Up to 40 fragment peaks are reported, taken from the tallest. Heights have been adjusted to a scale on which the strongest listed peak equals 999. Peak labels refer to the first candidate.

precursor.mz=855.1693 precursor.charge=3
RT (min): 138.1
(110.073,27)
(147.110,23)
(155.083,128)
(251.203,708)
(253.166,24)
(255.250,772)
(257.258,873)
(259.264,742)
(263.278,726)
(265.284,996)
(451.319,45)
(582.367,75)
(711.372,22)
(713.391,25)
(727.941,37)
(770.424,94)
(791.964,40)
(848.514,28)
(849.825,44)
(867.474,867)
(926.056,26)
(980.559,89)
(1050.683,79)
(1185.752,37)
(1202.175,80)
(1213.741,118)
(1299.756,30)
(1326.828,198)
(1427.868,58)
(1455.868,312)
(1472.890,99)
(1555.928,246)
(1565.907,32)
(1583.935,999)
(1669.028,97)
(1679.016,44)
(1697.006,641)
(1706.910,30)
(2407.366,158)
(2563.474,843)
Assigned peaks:
451.319: y1 +K[+304.2071]
582.367: y2 +M
713.391: y3 +M
770.424: y4 +G
867.474: y5 +P
980.559: y6 +L
1050.683: b4
1213.741: b5 +Y
1326.828: b6 +L
1455.868: b7 +E
1583.935: b8 +Q
1697.006: b9 +L
926.056: b11++ +PG
1565.907: b8-H2O
1679.016: b9-H2O
1185.752: a5
1427.868: a7
1555.928: a8
1669.028: a9
2563.474: precursor
Top candidate: [+304.2071]-LK[+304.2071]AEYLEQLPGMMK[+304.2071]
Estimated confidence: firm, 99%
Modifications: a TMTpro tag on the N-terminus, a TMTpro tag on K2 and a TMTpro tag on K14 | Elemental formula: C98[13C]21H198N20[15N]6O30S2 | Theoretical neutral mass: 2562.4735 Da | Intensity explained: 47% | Cleavages seen: 10 of 13 | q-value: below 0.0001 | Precursor neutral mass: 2562.486 Da

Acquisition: Derived from Cricetulus griseus. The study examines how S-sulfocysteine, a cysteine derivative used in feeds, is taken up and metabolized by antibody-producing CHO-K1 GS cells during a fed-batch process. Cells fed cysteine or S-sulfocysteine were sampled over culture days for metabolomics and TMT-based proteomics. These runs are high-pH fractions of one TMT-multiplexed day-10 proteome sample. Experimental condition: run type: fraction series; strain: CHO-K1 GS; material: cells; extract: tryptic peptides, high pH reversed-phase fraction; fraction: fraction 4. Digestion was done with trypsin. Instrument | timsTOF Pro.